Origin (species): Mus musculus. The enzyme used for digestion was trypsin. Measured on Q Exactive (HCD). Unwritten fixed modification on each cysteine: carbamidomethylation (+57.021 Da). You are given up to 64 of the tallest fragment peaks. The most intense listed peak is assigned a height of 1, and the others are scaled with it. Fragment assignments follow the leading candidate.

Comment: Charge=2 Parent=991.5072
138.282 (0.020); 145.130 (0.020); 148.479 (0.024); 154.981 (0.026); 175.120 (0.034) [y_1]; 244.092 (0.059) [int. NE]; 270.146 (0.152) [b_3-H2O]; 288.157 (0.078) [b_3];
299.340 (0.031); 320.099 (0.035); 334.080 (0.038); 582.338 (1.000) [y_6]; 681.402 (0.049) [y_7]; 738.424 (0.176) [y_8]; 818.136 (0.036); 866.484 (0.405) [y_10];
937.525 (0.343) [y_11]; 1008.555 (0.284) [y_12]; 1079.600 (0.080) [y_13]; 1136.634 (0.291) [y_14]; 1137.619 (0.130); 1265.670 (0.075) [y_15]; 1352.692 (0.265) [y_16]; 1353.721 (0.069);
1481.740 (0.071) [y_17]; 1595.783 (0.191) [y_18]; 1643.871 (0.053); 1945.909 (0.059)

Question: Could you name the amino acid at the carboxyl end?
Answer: R, that is, arginine.

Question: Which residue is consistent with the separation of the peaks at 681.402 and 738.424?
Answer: The peaks are 57.022 apart, matching glycine (G) with residue mass 57.021.

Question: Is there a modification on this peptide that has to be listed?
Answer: Nope.

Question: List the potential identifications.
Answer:
#1 SSLVNESEGAAAGAGVPGPGVR (99%)

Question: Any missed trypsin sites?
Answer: No.

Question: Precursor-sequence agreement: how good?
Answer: Theoretical m/z = 991.5005, thus error = +6.7 ppm.

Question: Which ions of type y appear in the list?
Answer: y1, y6, y7, y8, y10, y11, y12, y13, y14, y15, y16, y17 and y18.